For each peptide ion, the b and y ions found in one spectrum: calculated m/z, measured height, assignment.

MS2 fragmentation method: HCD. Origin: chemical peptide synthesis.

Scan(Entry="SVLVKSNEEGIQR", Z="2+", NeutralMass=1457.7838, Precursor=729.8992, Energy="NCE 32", mz_array=[175.119, 187.108, 300.192, 303.178, 399.260, 416.262, 473.283, 530.773, 580.307, 602.326, 614.387, 636.849, 686.383, 728.430, 731.368, 845.411, 857.473, 932.443, 986.515, 1043.537, 1060.538, 1159.607, 1272.691], intensity_array=[60, 369, 721, 29, 109, 6, 111, 343, 245, 99, 47, 280, 25, 6, 69, 175, 20, 999, 9, 54, 771, 266, 85], label=["y1", "b2", "b3", "y2", "b4", "y3", "y4", "y9(2+)", "y10(2+)", "y5", "b6", "y11(2+)", "y12(2+)", "b7", "y6", "y7", "b8", "y8", "b9", "b10", "y9", "y10", "y11"])

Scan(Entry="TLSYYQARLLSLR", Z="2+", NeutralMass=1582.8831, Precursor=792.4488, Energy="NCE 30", mz_array=[175.119, 215.139, 302.171, 488.319, 560.335, 601.403, 685.383, 1209.663, 1296.695, 1409.779], intensity_array=[999, 455, 162, 108, 114, 183, 192, 188, 206, 366], label=["y1", "b2", "b3", "y4", "y9(2+)", "y5", "y11(2+)", "b10", "b11", "b12"])

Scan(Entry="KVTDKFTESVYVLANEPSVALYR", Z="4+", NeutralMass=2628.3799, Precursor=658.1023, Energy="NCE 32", mz_array=[175.119, 228.171, 329.218, 338.182, 403.232, 444.245, 451.266, 518.769, 522.303, 560.293, 568.303, 572.340, 608.984, 616.835, 621.372, 641.335, 649.835, 699.369, 708.404, 719.409, 755.911, 791.430, 805.457, 820.456, 848.451, 912.973, 934.499, 949.499, 1036.531, 1048.542, 1135.599, 1298.663, 1397.731], intensity_array=[97, 21, 18, 58, 434, 30, 111, 16, 334, 12, 109, 33, 20, 16, 167, 90, 256, 253, 283, 39, 118, 53, 999, 23, 43, 49, 65, 36, 34, 62, 42, 29, 34], label=["y1", "b2", "b3", "y2", "y7(2+)", "b4", "y3", "b9(2+)", "y4", "y10(2+)", "b10(2+)", "b5", "b16(3+)", "y11(2+)", "y5", "b17(3+)", "b11(2+)", "b12(2+)", "y6", "b6", "b13(2+)", "b14(2+)", "y7", "b7", "b15(2+)", "b16(2+)", "y8", "b8", "b9", "y9", "b10", "b11", "b12"])

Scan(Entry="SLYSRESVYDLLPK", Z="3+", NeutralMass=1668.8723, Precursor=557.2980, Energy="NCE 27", mz_array=[147.113, 201.123, 244.166, 357.250, 364.187, 368.685, 374.716, 412.201, 470.334, 543.267, 585.361, 600.780, 610.338, 653.854, 735.385, 748.424, 791.927, 823.394, 922.463, 934.524, 1063.567, 1200.553], intensity_array=[12, 122, 158, 15, 6, 3, 21, 8, 34, 6, 29, 3, 12, 138, 999, 74, 20, 27, 30, 3, 15, 3], label=["y1", "b2", "y2", "y3", "b3", "b6(2+)", "y6(2+)", "b7(2+)", "y4", "b9(2+)", "y5", "b10(2+)", "y10(2+)", "y11(2+)", "y12(2+)", "y6", "y13(2+)", "b7", "b8", "y8", "y9", "b10"])

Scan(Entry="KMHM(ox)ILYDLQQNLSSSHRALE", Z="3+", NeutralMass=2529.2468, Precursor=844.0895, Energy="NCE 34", mz_array=[148.060, 199.104, 261.145, 329.164, 385.706, 400.206, 443.723, 467.238, 488.283, 500.265, 524.751, 544.237, 557.286, 581.293, 625.342, 645.323, 657.321, 709.352, 712.374, 770.405, 799.400, 799.406, 886.438, 933.469, 999.522, 1048.495, 1113.565, 1161.579, 1241.623, 1369.682], intensity_array=[98, 35, 42, 40, 80, 24, 88, 80, 179, 44, 239, 124, 29, 105, 125, 61, 244, 43, 220, 142, 383, 383, 999, 81, 316, 160, 368, 93, 210, 53], label=["y1", "b3(2+)", "y2", "b5(2+)", "b6(2+)", "y7(2+)", "y8(2+)", "b7(2+)", "y4", "y9(2+)", "b8(2+)", "b4", "y10(2+)", "b9(2+)", "y5", "b10(2+)", "b5", "b11(2+)", "y6", "b6", "y14(2+)", "y7", "y8", "b7", "y9", "b8", "y10", "b9", "y11", "y12"])